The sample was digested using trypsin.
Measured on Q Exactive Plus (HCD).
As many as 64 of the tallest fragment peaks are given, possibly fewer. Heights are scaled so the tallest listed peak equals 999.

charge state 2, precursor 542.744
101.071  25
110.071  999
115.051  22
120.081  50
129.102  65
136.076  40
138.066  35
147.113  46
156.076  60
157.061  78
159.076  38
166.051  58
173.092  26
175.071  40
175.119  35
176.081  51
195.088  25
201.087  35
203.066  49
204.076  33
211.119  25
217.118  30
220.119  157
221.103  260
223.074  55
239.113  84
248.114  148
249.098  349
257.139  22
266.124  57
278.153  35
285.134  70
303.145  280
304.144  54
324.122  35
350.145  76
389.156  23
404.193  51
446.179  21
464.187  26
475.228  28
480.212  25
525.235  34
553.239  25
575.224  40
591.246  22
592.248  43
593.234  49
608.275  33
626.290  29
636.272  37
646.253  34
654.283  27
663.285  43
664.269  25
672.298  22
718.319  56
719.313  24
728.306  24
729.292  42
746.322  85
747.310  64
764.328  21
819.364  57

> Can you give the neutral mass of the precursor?
The calculation (m/z − 1.00728) × 2 returns 1083.473 Da.

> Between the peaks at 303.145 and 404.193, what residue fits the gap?
The spacing comes out at 101.048. That corresponds to threonine (T), residue mass 101.048.

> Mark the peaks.
303.145 [y2 +HF]; 404.193 [y3 +T]; 475.228 [y4 +A]; 718.319 [y7 +GGE]; 819.364 [y8 +T]; 266.124 [b2 +QH]; 285.134 [y2-H2O]; 248.114 [b2-H2O]; 249.098 [b2-NH3]; 350.145 [b3-NH3]; 464.187 [b5-NH3]; 592.248 [b6-H2O]; 593.234 [b6-NH3]; 663.285 [b7-H2O]; 664.269 [b7-NH3]; 764.328 [b8-H2O]; 101.071 [a1]; 115.051 [int(GG)]; 159.076 [int(TG)]; 173.092 [int(AT)]; 201.087 [int(EA)]; 211.119 [int(HT-CO)]; 221.103 [int(HT-H2O)]; 239.113 [int(HT)]; 110.071 [immonium H]; 120.081 [immonium F]

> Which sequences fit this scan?
QHTGGEATHF
Confidence: 99%
Other contenders: n/a

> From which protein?
Probable mitochondrial-processing peptidase subunit alpha-1, mitochondrial (MPPalpha1, Q9ZU25), residues 301 to 310 (not unique: other genes encoding it, 5).

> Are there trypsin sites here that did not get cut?
No.

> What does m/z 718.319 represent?
The signal at m/z 718.319 corresponds to y7, namely the last 7 residues (GGEATHF), charge 1+.

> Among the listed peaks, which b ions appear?
b2.